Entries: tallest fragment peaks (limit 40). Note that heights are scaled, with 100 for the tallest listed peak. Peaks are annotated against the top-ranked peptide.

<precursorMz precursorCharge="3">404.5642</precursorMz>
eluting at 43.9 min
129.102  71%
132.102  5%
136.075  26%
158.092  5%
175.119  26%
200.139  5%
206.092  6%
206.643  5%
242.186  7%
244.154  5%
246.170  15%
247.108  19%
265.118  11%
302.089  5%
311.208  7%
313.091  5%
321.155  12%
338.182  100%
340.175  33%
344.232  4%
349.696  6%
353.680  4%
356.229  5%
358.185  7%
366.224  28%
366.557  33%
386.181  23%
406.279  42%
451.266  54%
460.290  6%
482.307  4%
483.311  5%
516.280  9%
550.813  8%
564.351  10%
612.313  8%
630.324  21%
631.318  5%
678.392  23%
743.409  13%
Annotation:
| m/z | ion |
|---|---|
| 175.119 | y(1) +R |
| 338.182 | y(2) +Y |
| 451.266 | y(3) +I |
| 564.351 | y(4) +I |
| 678.392 | y(5) +N |
| 460.290 | y(7)^2+ +LK |
| 158.092 | y(1)-NH3 |
| 321.155 | y(2)-NH3 |
| 516.280 | b(4)-H2O |
| 630.324 | b(5)-H2O |
| 743.409 | b(6)-H2O |
| 265.118 | a(2) |
| 242.186 | int LK |
| 356.229 | int LKN |
| 136.075 | immonium Y |
Proposed peptides:
#1 EYLKNIIYR [0.99]
Theoretical neutral mass: 1210.6710 Da | Explained intensity: 48% | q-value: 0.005 | Protein: GRIP and coiled-coil domain-containing protein 1 (GCC1, Q96CN9) | Location: 721-729 | Order taken from the database: E1-Y2, L3-K4

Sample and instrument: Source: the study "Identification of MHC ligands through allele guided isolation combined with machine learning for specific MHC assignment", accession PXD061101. The biological source of the sample is Homo sapiens. Recorded for this sample: strain: LP-1; material: cell line MHC class I immunopeptides; extract: 50% acetonitrile C18 elution. Protease treatment was omitted before the peptides were measured. Note that the data were acquired on Q Exactive with HCD fragmentation.